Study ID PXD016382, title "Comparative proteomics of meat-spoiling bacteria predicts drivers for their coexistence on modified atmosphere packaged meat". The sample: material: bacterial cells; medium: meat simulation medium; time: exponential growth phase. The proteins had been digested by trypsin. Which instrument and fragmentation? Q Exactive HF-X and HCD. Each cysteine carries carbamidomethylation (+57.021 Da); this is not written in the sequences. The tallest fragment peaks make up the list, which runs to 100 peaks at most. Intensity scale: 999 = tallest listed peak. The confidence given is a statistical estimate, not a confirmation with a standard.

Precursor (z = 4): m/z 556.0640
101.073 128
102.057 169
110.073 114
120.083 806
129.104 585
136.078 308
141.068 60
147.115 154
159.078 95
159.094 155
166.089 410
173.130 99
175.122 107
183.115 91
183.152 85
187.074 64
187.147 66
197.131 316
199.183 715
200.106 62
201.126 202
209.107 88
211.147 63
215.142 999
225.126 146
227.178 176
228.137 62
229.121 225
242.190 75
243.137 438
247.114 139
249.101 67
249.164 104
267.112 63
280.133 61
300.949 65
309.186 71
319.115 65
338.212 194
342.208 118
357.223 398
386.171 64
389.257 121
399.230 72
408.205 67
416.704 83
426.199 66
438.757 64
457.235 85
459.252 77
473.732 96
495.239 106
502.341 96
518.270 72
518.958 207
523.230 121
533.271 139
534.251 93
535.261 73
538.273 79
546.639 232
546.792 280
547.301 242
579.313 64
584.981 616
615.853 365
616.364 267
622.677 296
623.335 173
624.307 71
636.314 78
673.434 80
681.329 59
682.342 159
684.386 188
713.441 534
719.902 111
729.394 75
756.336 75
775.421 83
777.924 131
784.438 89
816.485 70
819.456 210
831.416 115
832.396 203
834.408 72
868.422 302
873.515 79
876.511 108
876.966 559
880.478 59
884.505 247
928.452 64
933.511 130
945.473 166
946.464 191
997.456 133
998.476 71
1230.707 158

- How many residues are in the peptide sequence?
  A total of 19 residues.

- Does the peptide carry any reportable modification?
  None.

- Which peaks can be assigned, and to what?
  a2 = 215.142, y15^3+ = 584.981, y15^2+ = 876.966, y6 = 713.441, b2 = 243.137, y6^2+ = 357.223, y10^2+ = 615.853, immonium Y = 136.078, y16^3+ = 622.677, y14^3+ = 546.639, y14^2+ = 819.456, b3-H2O = 338.212, y11^2+ = 684.386, a1 = 102.057, y10 = 1230.707, b2-H2O = 225.126, y16^2+ = 933.511, immonium Q = 101.073, y3 = 389.257, int. LLD = 342.208, immonium H = 110.073, y12^2+ = 719.902, y7 = 876.511, y1 = 175.122, y4 = 502.341, y13-NH3^2+ = 775.421, int. PEKY = 518.270, int. AQAH = 408.205, int. DAQA = 386.171, y7^2+ = 438.757

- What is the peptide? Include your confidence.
  ELLLDAQAHPEKYPNLTIR
Confidence in the match: confident, 99%
Competing matches: none found